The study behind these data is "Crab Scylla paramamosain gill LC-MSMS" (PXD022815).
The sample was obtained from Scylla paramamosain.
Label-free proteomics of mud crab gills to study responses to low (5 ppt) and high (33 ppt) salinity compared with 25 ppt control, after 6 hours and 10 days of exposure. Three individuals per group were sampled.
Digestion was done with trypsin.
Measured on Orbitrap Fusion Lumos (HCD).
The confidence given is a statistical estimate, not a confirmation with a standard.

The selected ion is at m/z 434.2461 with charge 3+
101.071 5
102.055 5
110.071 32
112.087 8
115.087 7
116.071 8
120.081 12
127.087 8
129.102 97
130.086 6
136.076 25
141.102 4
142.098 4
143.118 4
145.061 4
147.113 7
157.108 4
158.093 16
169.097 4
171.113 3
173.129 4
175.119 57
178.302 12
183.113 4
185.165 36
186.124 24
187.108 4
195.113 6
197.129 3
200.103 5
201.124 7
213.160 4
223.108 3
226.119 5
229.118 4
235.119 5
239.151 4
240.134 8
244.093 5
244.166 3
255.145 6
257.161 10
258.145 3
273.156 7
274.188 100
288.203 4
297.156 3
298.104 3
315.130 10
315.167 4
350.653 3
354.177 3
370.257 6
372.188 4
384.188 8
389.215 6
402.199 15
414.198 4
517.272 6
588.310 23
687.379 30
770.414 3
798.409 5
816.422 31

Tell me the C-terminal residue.
Arginine, written R.

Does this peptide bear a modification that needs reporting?
Nope.

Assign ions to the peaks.
175.119 (y_1), 274.188 (y_2), 389.215 (y_3), 195.113 (y_3²⁺), 517.272 (y_4), 588.310 (y_5), 687.379 (y_6), 816.422 (y_7), 213.160 (b_2), 157.108 (y_1-H2O), 158.093 (y_1-NH3), 257.161 (y_2-NH3), 372.188 (y_3-NH3), 798.409 (y_7-H2O), 185.165 (a_2), 143.118 (int(VA-CO)), 145.061 (int(SG)), 171.113 (int(VA)), 173.129 (int(LS-CO)), 183.113 (int(LS-H2O)), 186.124 (int(GK)), 200.103 (int(AQ)), 201.124 (int(LS)), 229.118 (int(EV)), 240.134 (int(KE-H2O)), 244.093 (int(QD)), 255.145 (int(SGK-H2O)), 258.145 (int(KE)), 273.156 (int(SGK)), 297.156 (int(GKE-H2O)), 315.130 (int(AQD)), 315.167 (int(GKE)), 402.199 (int(SGKE)), 414.198 (int(VAQD)), 101.071 (Imm-Q), 102.055 (Imm-E), 112.087 (Imm-R-NH3)

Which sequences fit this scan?
VLSGKEVAQDVR
Confidence: 0.99
Lower-ranked matches: none

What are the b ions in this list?
b2.

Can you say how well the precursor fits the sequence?
From the calculated m/z, 434.2455, an error of +1.4 ppm follows.